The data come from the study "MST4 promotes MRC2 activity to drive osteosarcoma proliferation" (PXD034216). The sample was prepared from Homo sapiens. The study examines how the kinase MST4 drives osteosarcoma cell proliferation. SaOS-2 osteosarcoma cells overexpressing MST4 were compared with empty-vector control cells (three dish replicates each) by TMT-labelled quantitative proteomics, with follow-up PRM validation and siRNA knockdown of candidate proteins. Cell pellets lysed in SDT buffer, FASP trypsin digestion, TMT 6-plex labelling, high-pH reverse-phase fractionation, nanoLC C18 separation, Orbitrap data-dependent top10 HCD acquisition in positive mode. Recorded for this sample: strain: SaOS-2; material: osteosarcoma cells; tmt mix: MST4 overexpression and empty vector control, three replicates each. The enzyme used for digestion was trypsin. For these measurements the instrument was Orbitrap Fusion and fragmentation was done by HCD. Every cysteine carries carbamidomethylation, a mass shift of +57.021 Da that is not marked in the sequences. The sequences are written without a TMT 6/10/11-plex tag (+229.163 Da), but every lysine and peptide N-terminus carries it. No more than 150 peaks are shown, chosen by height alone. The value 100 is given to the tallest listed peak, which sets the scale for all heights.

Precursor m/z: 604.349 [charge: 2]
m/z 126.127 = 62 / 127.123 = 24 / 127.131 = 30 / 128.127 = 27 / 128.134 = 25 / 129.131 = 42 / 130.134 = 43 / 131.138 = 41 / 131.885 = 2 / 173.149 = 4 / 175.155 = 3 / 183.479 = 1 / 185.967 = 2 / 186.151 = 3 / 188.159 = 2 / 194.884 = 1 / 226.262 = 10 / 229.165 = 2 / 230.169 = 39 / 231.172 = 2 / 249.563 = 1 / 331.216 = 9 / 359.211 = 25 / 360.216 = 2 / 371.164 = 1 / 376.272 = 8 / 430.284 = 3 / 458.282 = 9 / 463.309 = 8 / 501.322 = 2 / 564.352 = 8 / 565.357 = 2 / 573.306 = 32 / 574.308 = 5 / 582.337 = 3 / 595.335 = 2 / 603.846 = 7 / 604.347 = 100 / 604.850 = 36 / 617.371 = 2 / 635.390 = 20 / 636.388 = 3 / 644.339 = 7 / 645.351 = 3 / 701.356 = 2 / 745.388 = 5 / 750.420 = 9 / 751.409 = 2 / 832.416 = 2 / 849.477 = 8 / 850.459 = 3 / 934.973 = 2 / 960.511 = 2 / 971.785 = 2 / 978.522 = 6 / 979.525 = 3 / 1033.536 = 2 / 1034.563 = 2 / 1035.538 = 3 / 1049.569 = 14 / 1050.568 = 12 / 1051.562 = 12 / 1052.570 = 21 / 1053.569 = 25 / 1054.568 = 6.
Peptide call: EVDATSK, 99%
Elemental formula: C46[13C]8H92N10[15N]2O18
Neutral mass: 1206.683 Da
Residues whose order the peaks leave open: none
Annotated peaks: 376.272 y1+, 463.309 y2+, 564.352 y3+, 635.390 y4+, 750.420 y5+, 849.477 y6+, 359.211 b1+, 458.282 b2+, 573.306 b3+, 644.339 b4+, 745.388 b5+, 832.416 b6+, 617.371 y4-H2O+, 331.216 a1+, 430.284 a2+, 595.335 p-H2O++, 604.347 p++, 230.169 intact tag, 126.127 reporter, 127.123 reporter, 127.131 reporter, 128.127 reporter, 128.134 reporter, 129.131 reporter, 130.134 reporter, 131.138 reporter, 231.172 intact tag isotope, 360.216 b1+ isotope, 565.357 y3+ isotope, 574.308 b3+ isotope, 604.850 p++ isotope, 636.388 y4+ isotope